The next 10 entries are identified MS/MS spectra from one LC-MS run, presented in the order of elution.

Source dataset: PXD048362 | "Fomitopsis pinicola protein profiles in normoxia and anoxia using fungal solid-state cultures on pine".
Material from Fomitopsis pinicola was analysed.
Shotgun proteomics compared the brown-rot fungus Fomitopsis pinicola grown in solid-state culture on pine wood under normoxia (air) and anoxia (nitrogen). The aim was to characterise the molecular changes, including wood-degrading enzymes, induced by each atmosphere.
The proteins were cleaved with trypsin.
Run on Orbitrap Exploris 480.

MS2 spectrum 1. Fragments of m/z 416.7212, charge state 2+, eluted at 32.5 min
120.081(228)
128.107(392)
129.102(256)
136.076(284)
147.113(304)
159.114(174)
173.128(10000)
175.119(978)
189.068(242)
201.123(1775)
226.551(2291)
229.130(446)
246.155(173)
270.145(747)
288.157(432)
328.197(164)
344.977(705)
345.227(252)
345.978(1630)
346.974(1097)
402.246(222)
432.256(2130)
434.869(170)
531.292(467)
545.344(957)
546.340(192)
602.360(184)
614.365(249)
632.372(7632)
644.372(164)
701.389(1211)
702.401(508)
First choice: MGIENLR (fairly high, 90%)
Calculated monoisotopic mass: 831.4273 Da | Backbone bonds with an ion: 5 of 6 | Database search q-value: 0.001 | Precursor neutral mass: 831.428 Da
Fragment ions: 175.119: y1, 402.246: y3, 531.292: y4, 644.372: y5, 701.389: y6, 189.068: b2
Likely also present: SISISVAR (2+, m/z 416.75): 201.123: b2, 246.155: y2, 288.157: b3, 345.227: y3, 432.256: y4, 545.344: y5, 632.372: y6

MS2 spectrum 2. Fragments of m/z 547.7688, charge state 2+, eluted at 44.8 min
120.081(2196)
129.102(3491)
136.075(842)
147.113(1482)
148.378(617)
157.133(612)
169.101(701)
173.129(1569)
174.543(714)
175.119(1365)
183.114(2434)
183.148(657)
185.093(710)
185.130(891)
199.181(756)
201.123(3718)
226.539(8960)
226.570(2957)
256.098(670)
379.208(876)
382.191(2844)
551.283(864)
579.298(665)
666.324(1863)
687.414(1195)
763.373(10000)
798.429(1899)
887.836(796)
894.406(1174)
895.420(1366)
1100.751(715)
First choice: VTMPSAEFGR (high, 99%)
Calculated monoisotopic mass: 1093.5226 Da | Backbone bonds with an ion: 5 of 9 | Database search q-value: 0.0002 | Precursor neutral mass: 1093.523 Da
Fragment ions: 175.119: y1, 379.208: y3, 666.324: y6, 763.373: y7, 382.191: y7(2+), 894.406: y8, 201.123: b2, 183.114: b2-H2O, 173.129: a2, 185.093: internal PS, 120.081: immonium F

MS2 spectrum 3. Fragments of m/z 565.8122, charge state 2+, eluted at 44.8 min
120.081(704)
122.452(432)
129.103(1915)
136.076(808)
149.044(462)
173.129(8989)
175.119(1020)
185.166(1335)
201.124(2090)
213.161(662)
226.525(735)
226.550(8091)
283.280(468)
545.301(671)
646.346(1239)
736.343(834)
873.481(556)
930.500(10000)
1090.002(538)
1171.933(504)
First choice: TVGGGLTELAGR (fairly high, 90%)
Calculated monoisotopic mass: 1129.6091 Da | Backbone bonds with an ion: 5 of 11 | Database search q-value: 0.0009 | Precursor neutral mass: 1129.610 Da
Fragment ions: 175.119: y1, 545.301: y5, 646.346: y6, 873.481: y9, 930.500: y10, 201.124: b2, 173.129: a2

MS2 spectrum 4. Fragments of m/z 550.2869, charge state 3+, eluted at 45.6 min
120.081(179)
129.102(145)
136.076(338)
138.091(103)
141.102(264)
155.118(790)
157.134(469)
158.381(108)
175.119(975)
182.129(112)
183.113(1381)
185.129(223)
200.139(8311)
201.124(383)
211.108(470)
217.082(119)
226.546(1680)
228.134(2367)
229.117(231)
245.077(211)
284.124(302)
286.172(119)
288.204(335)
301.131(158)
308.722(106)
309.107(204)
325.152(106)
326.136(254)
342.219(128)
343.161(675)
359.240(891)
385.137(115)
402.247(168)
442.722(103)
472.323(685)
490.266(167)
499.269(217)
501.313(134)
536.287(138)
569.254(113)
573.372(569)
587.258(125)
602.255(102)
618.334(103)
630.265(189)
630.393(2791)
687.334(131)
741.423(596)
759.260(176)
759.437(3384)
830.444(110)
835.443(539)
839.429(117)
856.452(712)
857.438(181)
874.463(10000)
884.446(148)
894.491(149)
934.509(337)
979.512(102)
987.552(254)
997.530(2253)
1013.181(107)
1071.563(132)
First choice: LATEYHVGNYVINR (fairly high, 90%)
Calculated monoisotopic mass: 1647.8369 Da | Backbone bonds with an ion: 8 of 13 | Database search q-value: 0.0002 | Precursor neutral mass: 1647.839 Da
Fragment ions: 175.119: y1, 402.247: y3, 501.313: y4, 835.443: y7, 934.509: y8, 1071.563: y9, 536.287: y9(2+), 185.129: b2, 286.172: b3, 157.134: a2, 136.076: immonium Y

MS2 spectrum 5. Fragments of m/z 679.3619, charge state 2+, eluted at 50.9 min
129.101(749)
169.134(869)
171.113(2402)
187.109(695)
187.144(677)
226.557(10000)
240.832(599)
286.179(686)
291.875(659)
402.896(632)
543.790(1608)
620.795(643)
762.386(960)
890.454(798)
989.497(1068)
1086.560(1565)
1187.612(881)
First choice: VATPVQNMLEQK (fairly high, 90%)
Calculated monoisotopic mass: 1356.7071 Da | Backbone bonds with an ion: 5 of 11 | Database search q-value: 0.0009 | Precursor neutral mass: 1356.709 Da
Fragment ions: 762.386: y6, 890.454: y7, 989.497: y8, 1086.560: y9, 543.790: y9(2+), 1187.612: y10, 171.113: b2, 129.101: y1-H2O

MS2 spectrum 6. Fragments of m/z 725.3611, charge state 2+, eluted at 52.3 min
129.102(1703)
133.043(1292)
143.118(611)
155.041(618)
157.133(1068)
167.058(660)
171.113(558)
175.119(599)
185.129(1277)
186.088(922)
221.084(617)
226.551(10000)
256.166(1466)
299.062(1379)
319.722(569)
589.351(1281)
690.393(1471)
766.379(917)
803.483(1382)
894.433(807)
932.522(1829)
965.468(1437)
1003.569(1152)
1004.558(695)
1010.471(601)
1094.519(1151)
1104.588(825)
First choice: ANC(+57.02)TAEITPAFVR (high, 99%)
Calculated monoisotopic mass: 1448.7082 Da | Backbone bonds with an ion: 8 of 12 | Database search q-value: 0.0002 | Precursor neutral mass: 1448.708 Da
Fragment ions: 175.119: y1, 589.351: y5, 690.393: y6, 803.483: y7, 932.522: y8, 1003.569: y9, 1104.588: y10, 186.088: b2, 133.043: immonium C(cam)

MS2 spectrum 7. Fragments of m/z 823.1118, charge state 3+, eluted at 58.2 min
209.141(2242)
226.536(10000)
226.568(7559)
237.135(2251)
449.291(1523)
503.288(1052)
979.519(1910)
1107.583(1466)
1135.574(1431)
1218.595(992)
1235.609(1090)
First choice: HVLVDKPVTATAQQAYELGDLAK (fairly high, 90%)
Calculated monoisotopic mass: 2466.3118 Da | Backbone bonds with an ion: 6 of 22 | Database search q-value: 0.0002 | Precursor neutral mass: 2466.314 Da
Fragment ions: 503.288: y5, 979.519: y9, 1107.583: y10, 1235.609: y11, 237.135: b2, 449.291: b4, 1218.595: y11-NH3, 209.141: a2

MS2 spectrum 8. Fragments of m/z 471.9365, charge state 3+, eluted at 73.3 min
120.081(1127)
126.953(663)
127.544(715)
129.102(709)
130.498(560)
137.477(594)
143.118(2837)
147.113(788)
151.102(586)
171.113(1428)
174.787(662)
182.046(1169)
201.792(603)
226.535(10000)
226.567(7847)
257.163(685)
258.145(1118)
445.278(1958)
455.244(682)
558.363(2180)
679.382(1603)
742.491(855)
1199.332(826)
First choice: GLESVGEAIIAVQK (fairly high, 90%)
Calculated monoisotopic mass: 1412.7875 Da | Backbone bonds with an ion: 5 of 13 | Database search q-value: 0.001 | Precursor neutral mass: 1412.788 Da
Fragment ions: 147.113: y1, 445.278: y4, 558.363: y5, 742.491: y7, 171.113: b2, 129.102: y1-H2O, 257.163: y2-H2O, 258.145: y2-NH3, 143.118: a2

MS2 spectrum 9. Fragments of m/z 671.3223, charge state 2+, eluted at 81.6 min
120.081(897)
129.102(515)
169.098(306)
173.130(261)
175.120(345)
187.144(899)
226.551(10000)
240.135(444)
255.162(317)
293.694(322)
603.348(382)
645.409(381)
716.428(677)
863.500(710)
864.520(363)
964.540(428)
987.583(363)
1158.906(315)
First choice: DDM(+15.99)TFLDLTVR (high, 99%)
Calculated monoisotopic mass: 1340.6282 Da | Backbone bonds with an ion: 5 of 10 | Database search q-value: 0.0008 | Precursor neutral mass: 1340.630 Da
Fragment ions: 175.120: y1, 603.348: y5, 716.428: y6, 863.500: y7, 964.540: y8, 120.081: immonium F

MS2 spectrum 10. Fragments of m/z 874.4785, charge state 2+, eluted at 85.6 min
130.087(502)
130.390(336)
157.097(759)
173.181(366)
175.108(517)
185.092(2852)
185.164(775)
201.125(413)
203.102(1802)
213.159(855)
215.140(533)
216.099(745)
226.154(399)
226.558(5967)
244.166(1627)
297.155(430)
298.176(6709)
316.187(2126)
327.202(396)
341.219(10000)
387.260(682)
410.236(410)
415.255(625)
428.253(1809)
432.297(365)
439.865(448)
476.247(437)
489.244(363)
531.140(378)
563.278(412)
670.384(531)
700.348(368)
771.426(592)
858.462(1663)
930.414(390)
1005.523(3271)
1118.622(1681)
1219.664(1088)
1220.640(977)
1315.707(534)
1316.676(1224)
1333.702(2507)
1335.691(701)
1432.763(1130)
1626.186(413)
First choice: TTLVNTLFSTELSPPK (high, 99%)
Calculated monoisotopic mass: 1746.9404 Da | Backbone bonds with an ion: 12 of 15 | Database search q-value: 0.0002 | Precursor neutral mass: 1746.942 Da
Fragment ions: 244.166: y2, 341.219: y3, 428.253: y4, 670.384: y6, 771.426: y7, 858.462: y8, 1005.523: y9, 1118.622: y10, 1219.664: y11, 1333.702: y12, 1432.763: y13, 203.102: b2, 316.187: b3, 415.255: b4, 130.087: y1-NH3, 226.154: y2-H2O, 410.236: y4-H2O, 1315.707: y12-H2O, 1316.676: y12-NH3, 185.092: b2-H2O, 298.176: b3-H2O, 175.108: a2, 387.260: a4, 185.164: internal LV-CO, 201.125: internal LS, 213.159: internal LV, 215.140: internal TL, 216.099: internal NT, 327.202: internal LVN, 476.247: internal NTLF